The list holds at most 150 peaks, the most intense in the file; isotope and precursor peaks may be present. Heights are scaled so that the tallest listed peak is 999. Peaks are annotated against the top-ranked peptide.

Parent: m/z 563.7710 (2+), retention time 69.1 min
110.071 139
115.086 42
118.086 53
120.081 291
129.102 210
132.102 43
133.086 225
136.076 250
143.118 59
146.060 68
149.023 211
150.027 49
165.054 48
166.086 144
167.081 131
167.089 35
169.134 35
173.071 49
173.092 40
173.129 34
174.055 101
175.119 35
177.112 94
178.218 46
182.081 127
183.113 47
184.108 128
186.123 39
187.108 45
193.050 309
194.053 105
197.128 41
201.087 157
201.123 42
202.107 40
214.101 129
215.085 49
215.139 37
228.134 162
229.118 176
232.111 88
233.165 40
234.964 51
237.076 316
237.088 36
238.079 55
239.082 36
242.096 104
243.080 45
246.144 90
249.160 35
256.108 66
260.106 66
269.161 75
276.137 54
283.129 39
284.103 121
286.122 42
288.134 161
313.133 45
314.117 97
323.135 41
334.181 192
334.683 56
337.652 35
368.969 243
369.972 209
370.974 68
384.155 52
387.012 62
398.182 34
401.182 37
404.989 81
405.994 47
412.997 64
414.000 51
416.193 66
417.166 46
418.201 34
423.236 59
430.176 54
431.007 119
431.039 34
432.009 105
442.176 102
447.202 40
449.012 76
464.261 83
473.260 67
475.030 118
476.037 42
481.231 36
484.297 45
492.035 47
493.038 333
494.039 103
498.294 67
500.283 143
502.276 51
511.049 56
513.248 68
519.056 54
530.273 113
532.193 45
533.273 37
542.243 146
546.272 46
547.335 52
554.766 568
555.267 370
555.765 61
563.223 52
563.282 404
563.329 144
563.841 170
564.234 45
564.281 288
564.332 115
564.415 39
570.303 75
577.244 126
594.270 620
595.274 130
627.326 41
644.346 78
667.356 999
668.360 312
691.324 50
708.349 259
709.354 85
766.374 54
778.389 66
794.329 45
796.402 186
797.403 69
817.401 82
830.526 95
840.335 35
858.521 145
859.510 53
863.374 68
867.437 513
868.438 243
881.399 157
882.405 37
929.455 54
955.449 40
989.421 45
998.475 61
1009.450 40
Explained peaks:
ion	m/z
y1 +F	166.086
y3 +RT	423.236
y4 +F	570.303
y5 +P	667.356
y5^2	334.181
y6 +E	796.402
y7 +A	867.437
y8 +M	998.475
b2 +QM	260.106
b8^2	481.231
y6-H2O	778.389
b2-H2O	242.096
b2-NH3	243.080
b3-H2O	313.133
b3-NH3	314.117
b4-H2O	442.176
a2	232.111
p-H2O^2	554.766
internal PFRT	502.276
internal EPFR	530.273
imm F	120.081
y1 M+1	167.089
y5^2 M+1	334.683
p-H2O^2 M+1	555.267
p-H2O^2 M+2	555.765
y5 M+1	668.360
y6 M+1	797.403
y7 M+1	868.438
Peptide call: QMAEPFRTF
ID confidence: 0.99
Other candidates: -
Modified residues: none
Calculated mass: 1125.5277 Da
Error: -0.2 ppm
Matched intensity: 30%
Bond coverage: 7 of 8
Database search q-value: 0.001
Neutral mass: 1125.527 Da
Order not fixed by the main ion series: R7-T8

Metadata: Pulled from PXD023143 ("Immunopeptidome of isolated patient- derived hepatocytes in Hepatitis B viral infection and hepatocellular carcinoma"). Sample source (organism): Homo sapiens. Sample conditions: extract: HLA-I bound peptides (immunoprecipitation). Data were acquired on peptides that had not been treated with a protease. Data were collected with HCD fragmentation on Orbitrap Fusion Lumos.